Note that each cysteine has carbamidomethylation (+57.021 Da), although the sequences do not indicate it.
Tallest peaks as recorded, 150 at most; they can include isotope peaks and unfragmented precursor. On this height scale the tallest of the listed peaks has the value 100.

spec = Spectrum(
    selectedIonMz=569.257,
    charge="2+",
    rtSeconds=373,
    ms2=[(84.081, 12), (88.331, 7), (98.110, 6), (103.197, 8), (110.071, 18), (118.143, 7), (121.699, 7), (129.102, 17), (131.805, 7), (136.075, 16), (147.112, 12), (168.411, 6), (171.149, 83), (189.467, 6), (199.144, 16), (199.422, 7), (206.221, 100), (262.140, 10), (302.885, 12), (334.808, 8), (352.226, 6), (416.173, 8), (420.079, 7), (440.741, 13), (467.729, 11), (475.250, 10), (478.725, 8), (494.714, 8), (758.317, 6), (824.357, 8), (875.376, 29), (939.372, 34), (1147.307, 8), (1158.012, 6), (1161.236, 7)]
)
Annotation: y1 +K (147.11), y2 +D (262.14), y4 +NV (475.25), y8 (939.37), b2 +VV (199.14), y1-H2O (129.10), y8-CH4SO (875.38), a2 (171.15), imm. K-NH3 (84.08)
Proposed peptide: VVDSM(+15.99)DNVDK - 99%
Mods: oxidation on M5
Molecular formula: C45H76N12O20S
Explained intensity: 42%
Backbone bonds with an ion: 4 of 9
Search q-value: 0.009
Taxon: Mus musculus
Neutral mass: 1136.499 Da

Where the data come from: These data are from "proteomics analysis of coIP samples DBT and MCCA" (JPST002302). The sample was prepared from Mus musculus. The sample: genotype: wild type; treatment: anti-MCCA antibody pull-down. Proteolytic enzyme: trypsin. Fragment spectra were generated by HCD and measured on Q Exactive.